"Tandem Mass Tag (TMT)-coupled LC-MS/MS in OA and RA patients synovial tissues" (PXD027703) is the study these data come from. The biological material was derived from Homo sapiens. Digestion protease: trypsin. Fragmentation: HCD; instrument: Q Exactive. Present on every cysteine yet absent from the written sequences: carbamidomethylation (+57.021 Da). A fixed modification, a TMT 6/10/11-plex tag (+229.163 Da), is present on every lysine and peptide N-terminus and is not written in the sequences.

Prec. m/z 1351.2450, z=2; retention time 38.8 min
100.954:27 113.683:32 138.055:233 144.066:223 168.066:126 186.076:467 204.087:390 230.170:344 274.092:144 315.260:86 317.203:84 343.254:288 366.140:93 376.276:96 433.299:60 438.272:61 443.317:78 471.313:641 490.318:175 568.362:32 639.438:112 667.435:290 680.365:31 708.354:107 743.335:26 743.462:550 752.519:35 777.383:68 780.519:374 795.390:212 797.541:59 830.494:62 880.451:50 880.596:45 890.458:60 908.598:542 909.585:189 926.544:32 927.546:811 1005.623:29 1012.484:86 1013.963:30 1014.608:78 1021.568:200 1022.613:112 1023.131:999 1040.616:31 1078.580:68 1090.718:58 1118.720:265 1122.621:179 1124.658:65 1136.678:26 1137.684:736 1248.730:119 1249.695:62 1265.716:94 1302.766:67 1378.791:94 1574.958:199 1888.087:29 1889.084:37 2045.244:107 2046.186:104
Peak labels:
| m/z | ion |
|---|---|
| 376.276 | y1 +K |
| 433.299 | y2 +G |
| 490.318 | y3 +G |
| 743.462 | y6 +PGV |
| 830.494 | y7 +S |
| 927.546 | y8 +P |
| 1137.684 | y10 +PL |
| 1574.958 | y14 |
| 343.254 | b1 +L |
| 471.313 | b2 +Q |
| 568.362 | b3 +P |
| 667.435 | b4 +V |
| 780.519 | b5 +L |
| 1005.623 | b7 +QP |
| 1118.720 | b8 +L |
| 1022.613 | y9-H2O |
| 315.260 | a1 |
| 443.317 | a2 |
| 639.438 | a4 |
| 752.519 | a5 |
| 1090.718 | a8 |
| 138.055 | HexNAc fragment |
| 144.066 | HexNAc fragment |
| 168.066 | HexNAc-2H2O |
| 186.076 | HexNAc-H2O |
| 204.087 | HexNAc |
| 274.092 | NeuAc-H2O |
| 366.140 | HexHexNAc |
| 1023.131 | Y0²⁺ |
| 2045.244 | Y0 |
| 438.272 | int QPVL |
| 230.170 | cleaved tag |
Likeliest peptide: LQPVLQPLPS[Glycan:O-HexNAc1Hex1NeuAc1]PGVGGK - 90%
Elemental formula: C114[13C]8H203N23[15N]2O42 | Intensity explained: 74% | Source protein: Collagen alpha-3(VI) chain (COL6A3, P12111) | Residues: 1216-1231 | Organism: Homo sapiens | Neutral mass: 2700.475 Da